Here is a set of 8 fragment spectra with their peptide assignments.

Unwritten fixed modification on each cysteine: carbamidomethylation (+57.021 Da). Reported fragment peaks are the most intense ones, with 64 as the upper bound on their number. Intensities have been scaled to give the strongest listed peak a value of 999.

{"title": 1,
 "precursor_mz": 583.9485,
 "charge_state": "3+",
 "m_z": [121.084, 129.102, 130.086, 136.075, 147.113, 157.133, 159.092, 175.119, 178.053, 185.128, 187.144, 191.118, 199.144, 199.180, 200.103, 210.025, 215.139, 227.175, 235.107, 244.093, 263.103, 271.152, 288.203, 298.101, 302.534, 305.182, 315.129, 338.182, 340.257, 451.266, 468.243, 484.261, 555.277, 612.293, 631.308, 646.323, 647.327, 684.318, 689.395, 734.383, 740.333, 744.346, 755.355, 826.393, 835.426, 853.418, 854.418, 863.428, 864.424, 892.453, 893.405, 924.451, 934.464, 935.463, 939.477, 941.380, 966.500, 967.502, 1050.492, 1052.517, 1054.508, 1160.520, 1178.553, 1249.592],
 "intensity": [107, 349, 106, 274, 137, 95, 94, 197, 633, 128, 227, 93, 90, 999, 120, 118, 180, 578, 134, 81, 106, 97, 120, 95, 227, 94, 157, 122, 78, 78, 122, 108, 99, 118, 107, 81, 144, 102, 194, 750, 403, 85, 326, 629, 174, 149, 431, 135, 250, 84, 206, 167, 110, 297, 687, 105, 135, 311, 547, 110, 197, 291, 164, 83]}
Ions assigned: 147.113 (y1 +K); 305.182 (y3 +AS); 468.243 (y4 +Y); 631.308 (y5 +Y); 893.405 (y7 +DF); 744.346 (b7); 129.102 (y1-18); 130.086 (y1-17); 1160.520 (y10-18); 555.277 (b5-17); 136.075 (Imm-Y)
Rank 1: VKQESDGIDFYYASK
ID confidence: strong, 90%
Not ruled out: n/a
Modifications: none
Chemical formula: C79H116N18O27
Monoisotopic mass: 1748.8257 Da
Precursor neutral mass: 1748.824 Da

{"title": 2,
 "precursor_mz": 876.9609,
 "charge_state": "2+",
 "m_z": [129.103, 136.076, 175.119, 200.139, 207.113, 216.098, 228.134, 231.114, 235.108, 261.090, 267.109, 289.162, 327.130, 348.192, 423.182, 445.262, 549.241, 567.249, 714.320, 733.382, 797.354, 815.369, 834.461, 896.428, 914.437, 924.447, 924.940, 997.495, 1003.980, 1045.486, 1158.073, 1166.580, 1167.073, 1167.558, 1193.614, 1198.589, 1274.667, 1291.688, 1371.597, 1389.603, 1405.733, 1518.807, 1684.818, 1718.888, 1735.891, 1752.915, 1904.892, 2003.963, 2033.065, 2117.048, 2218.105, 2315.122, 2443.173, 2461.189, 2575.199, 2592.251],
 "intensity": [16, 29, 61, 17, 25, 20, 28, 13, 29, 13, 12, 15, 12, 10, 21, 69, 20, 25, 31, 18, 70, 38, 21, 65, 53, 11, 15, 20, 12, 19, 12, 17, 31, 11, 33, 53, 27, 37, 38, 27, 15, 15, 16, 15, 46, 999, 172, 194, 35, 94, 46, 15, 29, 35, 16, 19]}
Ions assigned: 175.119 (y1 +R); 445.262 (y4 +GGR); 1291.688 (y11); 1405.733 (y12 +N); 1518.807 (y13 +I); 235.108 (b2 +AY); 348.192 (b3 +I); 1274.667 (y11-17); 207.113 (a2); 1752.915 (parent); 136.076 (Imm-Y)
Rank 1: AYINPFVQFIDGGRR
ID confidence: strong, 90%
Not ruled out: n/a
Modifications: none
Chemical formula: C81H121N23O21
Monoisotopic mass: 1751.9107 Da
Precursor neutral mass: 1751.907 Da

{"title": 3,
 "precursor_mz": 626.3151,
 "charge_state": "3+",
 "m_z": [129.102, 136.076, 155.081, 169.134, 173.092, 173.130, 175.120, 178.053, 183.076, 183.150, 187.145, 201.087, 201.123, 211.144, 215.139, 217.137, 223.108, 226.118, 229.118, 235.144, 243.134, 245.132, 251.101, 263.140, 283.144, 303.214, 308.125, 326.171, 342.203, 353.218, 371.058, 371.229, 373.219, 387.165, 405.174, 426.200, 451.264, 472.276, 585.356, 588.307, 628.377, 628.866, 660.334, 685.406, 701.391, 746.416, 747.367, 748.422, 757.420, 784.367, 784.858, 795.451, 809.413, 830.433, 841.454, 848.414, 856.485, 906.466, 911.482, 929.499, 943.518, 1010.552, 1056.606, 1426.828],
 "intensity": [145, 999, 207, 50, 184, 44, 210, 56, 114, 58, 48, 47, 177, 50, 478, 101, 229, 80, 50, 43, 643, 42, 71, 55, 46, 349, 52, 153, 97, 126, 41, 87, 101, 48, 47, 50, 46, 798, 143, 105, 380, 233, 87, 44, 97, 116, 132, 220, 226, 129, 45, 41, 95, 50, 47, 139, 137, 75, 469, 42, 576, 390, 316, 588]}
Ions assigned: 175.120 (y1 +R); 373.219 (y3 +PT); 660.334 (y6 +SAE); 747.367 (y7 +S); 848.414 (y8 +T); 245.132 (b2 +IM); 588.307 (b5 +ETI); 701.391 (b6 +L); 217.137 (a2)
Rank 1: IMETILQEATSSAEPTR
ID confidence: strong, 90%
Not ruled out: n/a
Modifications: none
Chemical formula: C78H133N21O30S
Monoisotopic mass: 1875.9248 Da
Precursor neutral mass: 1875.923 Da

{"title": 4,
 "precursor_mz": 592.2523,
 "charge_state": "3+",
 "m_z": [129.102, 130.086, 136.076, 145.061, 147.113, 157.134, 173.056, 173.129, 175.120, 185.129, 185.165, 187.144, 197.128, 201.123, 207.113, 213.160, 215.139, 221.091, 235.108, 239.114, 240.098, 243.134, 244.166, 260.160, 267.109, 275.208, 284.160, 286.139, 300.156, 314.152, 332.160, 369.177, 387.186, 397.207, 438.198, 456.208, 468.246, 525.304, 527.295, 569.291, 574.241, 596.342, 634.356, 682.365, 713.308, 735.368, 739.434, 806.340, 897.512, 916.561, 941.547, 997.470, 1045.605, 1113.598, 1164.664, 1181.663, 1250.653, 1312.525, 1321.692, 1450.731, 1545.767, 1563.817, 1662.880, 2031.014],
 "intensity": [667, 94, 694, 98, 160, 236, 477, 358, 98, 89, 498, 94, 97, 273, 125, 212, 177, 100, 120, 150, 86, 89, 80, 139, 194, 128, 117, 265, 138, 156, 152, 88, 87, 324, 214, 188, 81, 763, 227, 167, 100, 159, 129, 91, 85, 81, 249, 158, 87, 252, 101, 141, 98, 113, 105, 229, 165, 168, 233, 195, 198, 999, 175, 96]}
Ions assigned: 147.113 (y1 +K); 275.208 (y2 +K); 634.356 (y5 +PFD); 1312.525 (y10); 713.308 (y11^2 +L); 806.340 (y13^2 +GE); 221.091 (b2 +YG); 129.102 (y1-18); 130.086 (y1-17); 136.076 (Imm-Y)
Rank 1: YGELCECDNPFDKK
ID confidence: strong, 90%
Not ruled out: n/a
Modifications: only the fixed ones
Chemical formula: C75H111N19O27S2
Monoisotopic mass: 1773.7338 Da
Precursor neutral mass: 1773.735 Da

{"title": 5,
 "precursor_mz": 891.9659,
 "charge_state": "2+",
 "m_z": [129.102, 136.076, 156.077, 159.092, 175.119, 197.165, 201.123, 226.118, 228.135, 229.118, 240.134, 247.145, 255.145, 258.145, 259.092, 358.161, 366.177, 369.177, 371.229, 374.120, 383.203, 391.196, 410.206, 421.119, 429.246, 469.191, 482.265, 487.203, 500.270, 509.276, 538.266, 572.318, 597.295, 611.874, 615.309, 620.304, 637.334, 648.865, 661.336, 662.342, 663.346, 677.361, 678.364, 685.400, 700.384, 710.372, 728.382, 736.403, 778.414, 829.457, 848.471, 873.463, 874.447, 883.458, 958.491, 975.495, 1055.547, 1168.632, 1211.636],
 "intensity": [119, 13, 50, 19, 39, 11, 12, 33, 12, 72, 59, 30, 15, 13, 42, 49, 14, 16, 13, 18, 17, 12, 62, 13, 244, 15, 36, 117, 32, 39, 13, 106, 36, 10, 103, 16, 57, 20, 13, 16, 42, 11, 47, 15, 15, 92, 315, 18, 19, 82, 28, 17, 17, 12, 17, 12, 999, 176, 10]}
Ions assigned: 175.119 (y1 +R); 572.318 (y5); 685.400 (y6 +I); 829.457 (y8 +GS); 958.491 (y9 +E); 1055.547 (y10 +P); 1168.632 (y11 +L); 648.865 (y12^2 +K); 229.118 (b2 +LD); 358.161 (b3 +E); 487.203 (b4 +E); 728.382 (b6 +KL); 469.191 (b4-18); 710.372 (b6-18); 201.123 (a2); 700.384 (a6); 883.458 (parent-17^2); 240.134 (int(EK-18)); 258.145 (int(EK)); 259.092 (int(EE)); 371.229 (int(EKL)); 374.120 (int(DEE)); 500.270 (int(EEKL))
Rank 1: LDEEKLPEGSIPSNVR
ID confidence: very strong, 99%
Not ruled out: n/a
Modifications: none
Chemical formula: C76H127N21O28
Monoisotopic mass: 1781.9159 Da
Precursor neutral mass: 1781.917 Da

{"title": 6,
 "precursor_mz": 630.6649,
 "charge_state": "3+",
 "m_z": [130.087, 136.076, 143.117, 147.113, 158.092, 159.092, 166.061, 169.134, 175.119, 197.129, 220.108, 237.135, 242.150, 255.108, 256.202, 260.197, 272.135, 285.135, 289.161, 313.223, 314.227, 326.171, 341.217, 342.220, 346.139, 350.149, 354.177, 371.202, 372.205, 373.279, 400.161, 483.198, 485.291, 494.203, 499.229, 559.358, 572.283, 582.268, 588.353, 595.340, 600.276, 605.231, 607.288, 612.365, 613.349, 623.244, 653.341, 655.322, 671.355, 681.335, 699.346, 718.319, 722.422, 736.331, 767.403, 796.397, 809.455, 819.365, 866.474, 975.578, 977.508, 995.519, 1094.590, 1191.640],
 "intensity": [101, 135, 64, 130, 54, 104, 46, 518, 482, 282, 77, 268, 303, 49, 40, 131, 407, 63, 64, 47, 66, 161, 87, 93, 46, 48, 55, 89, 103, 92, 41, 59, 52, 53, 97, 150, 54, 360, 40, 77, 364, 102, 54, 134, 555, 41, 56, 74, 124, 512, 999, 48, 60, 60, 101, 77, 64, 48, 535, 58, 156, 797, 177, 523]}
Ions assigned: 147.113 (y1 +K); 260.197 (y2 +L); 373.279 (y3 +I); 559.358 (y4 +W); 722.422 (y5 +Y); 809.455 (y6 +S); 866.474 (y7 +G); 995.519 (y8 +E); 1094.590 (y9 +V); 1191.640 (y10 +P); 237.135 (b2 +VH); 499.229 (b4 +FD); 600.276 (b5 +T); 699.346 (b6 +V); 796.397 (b7 +P); 130.087 (y1-17); 977.508 (y8-18); 582.268 (b5-18); 681.335 (b6-18); 572.283 (a5); 671.355 (a6); 169.134 (int(VP-28)); 197.129 (int(VP)); 285.135 (int(HF)); 326.171 (int(PVE)); 350.149 (int(YW)); 400.161 (int(HFD)); 494.203 (int(GSYW)); 136.076 (Imm-Y); 159.092 (Imm-W)
Rank 1: VHFDTVPVEGSYWILK
ID confidence: very strong, 99%
Not ruled out: n/a
Modifications: none
Chemical formula: C91H132N20O24
Monoisotopic mass: 1888.9723 Da
Precursor neutral mass: 1888.973 Da

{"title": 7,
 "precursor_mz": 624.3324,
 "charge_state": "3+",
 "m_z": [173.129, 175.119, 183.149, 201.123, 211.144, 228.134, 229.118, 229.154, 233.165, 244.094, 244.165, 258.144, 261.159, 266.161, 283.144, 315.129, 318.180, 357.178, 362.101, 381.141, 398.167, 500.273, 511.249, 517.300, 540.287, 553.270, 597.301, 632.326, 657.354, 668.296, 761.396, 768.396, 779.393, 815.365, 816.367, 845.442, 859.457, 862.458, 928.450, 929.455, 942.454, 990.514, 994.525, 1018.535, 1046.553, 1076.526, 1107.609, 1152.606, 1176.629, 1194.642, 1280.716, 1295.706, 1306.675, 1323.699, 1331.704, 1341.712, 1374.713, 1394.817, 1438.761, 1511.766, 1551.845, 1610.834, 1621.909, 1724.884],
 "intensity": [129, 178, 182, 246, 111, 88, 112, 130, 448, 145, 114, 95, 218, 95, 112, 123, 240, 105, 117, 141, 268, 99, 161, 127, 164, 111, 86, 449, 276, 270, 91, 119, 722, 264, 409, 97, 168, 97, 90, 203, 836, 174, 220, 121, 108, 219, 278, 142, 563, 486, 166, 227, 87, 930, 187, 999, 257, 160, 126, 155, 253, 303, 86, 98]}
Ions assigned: 540.287 (y4); 768.396 (y6 +LD); 1374.713 (y11); 1511.766 (y12 +H); 1610.834 (y13 +V); 862.458 (y14^2 +I); 261.159 (b2 +FI); 990.514 (b8); 1331.704 (b11 +LLD); 1724.884 (b14 +YMV); 229.154 (y2-17); 657.354 (b11-18^2); 233.165 (a2)
Rank 1: FIVHHIQDLLDYMVK
ID confidence: very strong, 99%
Not ruled out: n/a
Modifications: none
Chemical formula: C88H135N21O22S
Monoisotopic mass: 1869.9811 Da
Precursor neutral mass: 1869.975 Da

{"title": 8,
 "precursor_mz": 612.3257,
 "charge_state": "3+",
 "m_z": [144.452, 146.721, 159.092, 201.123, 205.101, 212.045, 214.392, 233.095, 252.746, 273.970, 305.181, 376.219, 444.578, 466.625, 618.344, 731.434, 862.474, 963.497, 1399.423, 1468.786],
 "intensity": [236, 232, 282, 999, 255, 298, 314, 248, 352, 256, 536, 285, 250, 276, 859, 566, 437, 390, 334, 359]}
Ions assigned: 305.181 (y3 +TGK); 376.219 (y4 +A); 618.344 (y6 +EL); 731.434 (y7 +I); 862.474 (y8 +M); 159.092 (Imm-W)
Rank 1: SDIWSLGITMIELATGK
ID confidence: strong, 90%
Not ruled out: n/a
Modifications: none
Chemical formula: C82H135N19O26S
Monoisotopic mass: 1833.9546 Da
Precursor neutral mass: 1833.955 Da

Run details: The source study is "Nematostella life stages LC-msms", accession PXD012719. The sample originates from Nematostella vectensis. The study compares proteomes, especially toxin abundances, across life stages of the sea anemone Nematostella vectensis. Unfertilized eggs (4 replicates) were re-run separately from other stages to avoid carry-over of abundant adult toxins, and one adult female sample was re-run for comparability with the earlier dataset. Eggs dejellied with cysteine; lysis in 8 M urea/ammonium bicarbonate, DTT/iodoacetamide, trypsin digestion, C18 StageTip desalting; nanoUHPLC 180-min gradient on 50 cm PepMap C18, Q Exactive Plus, data-dependent top-15 HCD. Protease for the digest: trypsin. These are deconvoluted peaks, so an ion of higher charge, the precursor included, can appear at its 1+ m/z.